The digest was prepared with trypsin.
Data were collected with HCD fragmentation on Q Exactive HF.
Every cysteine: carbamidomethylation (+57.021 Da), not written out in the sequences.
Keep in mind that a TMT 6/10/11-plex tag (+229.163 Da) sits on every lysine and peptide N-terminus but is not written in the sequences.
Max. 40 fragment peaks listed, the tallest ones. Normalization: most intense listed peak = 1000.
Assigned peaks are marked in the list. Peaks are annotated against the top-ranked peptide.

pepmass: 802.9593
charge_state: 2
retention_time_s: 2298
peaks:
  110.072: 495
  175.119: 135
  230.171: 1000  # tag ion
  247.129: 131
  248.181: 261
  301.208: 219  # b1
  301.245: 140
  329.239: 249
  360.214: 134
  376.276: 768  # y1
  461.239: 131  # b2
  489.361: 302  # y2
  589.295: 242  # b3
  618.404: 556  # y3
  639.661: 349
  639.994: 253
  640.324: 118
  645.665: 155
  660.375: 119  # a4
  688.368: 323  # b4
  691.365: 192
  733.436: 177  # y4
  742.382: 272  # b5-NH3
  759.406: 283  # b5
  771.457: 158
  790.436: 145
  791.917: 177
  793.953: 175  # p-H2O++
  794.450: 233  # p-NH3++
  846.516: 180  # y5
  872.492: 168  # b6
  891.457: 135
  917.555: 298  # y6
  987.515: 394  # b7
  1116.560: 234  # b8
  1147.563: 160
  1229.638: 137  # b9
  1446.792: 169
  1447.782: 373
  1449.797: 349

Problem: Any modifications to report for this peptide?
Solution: No modification to report.

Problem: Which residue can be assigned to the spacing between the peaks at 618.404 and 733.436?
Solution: Here the gap is 115.032, a match for aspartate (D) with its residue mass of 115.027.

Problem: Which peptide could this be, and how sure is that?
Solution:
1. ACQVALDEIK (confidence 99%)

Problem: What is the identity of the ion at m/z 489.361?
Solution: m/z 489.361 corresponds to y2, i.e. the last 2 residues (IK), charge 1+.

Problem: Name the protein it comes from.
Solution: Brefeldin A-inhibited guanine nucleotide-exchange protein 2 (Arfgef2, Q7TSU1), residues 35 to 44.

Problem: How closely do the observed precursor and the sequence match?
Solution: The calculated m/z comes out at 802.9577, for an error of +1.9 ppm.

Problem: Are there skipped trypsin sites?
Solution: Count: 0.